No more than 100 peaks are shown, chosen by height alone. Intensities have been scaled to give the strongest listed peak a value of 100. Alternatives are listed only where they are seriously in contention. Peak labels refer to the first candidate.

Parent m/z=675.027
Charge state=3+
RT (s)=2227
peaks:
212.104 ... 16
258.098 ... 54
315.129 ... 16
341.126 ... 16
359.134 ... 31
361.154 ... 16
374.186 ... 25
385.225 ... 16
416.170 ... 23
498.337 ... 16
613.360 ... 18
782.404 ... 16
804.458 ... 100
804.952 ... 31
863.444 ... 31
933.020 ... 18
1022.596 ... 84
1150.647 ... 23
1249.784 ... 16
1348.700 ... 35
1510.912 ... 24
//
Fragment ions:
* 498.337 = y4
* 1022.596 = y9
* 1249.784 = y11 +VK
* 804.458 = y14^2+ +PC(+57.02)T
* 416.170 = b4
* 361.154 = int(C(+57.02)TV)
* 804.952 = y14^2+ iso1
Possible sequences:
  GTQEPC(+57.02)TVKPAQVEPLLR (prob. 0.60)
Observed mass: 2022.059 Da

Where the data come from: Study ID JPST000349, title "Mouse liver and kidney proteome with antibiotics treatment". Sample organism: Mus musculus. Conditions of this sample: material: liver. Protease used: trypsin. Mass spectrometer used: TripleTOF 5600.